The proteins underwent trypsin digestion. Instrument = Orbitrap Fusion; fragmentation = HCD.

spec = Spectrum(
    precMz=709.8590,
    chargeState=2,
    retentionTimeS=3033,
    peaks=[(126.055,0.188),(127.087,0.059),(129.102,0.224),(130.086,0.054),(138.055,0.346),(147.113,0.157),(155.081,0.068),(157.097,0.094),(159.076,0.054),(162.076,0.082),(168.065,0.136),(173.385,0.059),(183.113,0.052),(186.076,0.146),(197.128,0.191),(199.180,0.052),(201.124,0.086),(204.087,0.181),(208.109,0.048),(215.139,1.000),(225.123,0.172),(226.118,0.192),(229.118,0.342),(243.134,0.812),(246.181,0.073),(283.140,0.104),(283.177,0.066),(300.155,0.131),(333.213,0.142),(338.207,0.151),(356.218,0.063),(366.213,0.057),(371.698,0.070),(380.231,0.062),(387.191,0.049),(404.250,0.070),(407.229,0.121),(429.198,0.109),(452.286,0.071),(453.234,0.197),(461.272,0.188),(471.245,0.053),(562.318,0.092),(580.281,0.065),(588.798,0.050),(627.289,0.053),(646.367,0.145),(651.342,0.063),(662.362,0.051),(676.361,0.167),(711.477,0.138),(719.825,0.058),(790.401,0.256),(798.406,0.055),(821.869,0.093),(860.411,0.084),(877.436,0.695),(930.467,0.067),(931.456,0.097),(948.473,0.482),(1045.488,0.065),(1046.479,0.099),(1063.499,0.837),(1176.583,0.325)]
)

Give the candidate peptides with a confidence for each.
ELLDASNNTGASVK, probability 99%

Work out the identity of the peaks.
a2 at 215.139; y11 at 1063.499; b2 at 243.134; y9 at 877.436; y10 at 948.473; internal LD at 229.118; y12 at 1176.583; y8 at 790.401; y1-H2O at 129.102; b4-H2O at 453.234; y5 at 461.272; b2-H2O at 225.123; y7 at 676.361; y1 at 147.113; b3-H2O at 338.207; y3 at 333.213; internal LDA at 300.155; y11-NH3 at 1046.479; y10-NH3 at 931.456; y6 at 562.318; internal LD-CO at 201.124; y9-NH3 at 860.411; y2 at 246.181; y4 at 404.250; y10-H2O at 930.467; y11-H2O at 1045.488; y12-NH3++ at 580.281; b3 at 356.218; internal AS at 159.076; y1-NH3 at 130.086; b4 at 471.245; y12++ at 588.798; y8-NH3++ at 387.191

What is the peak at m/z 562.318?
m/z 562.318: y6, the last 6 residues (TGASVK), charge 1+.

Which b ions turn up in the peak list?
b2, b3 and b4.

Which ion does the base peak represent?
That's a2 at m/z 215.139, in other words the first 2 residues (EL), charge 1+, minus CO.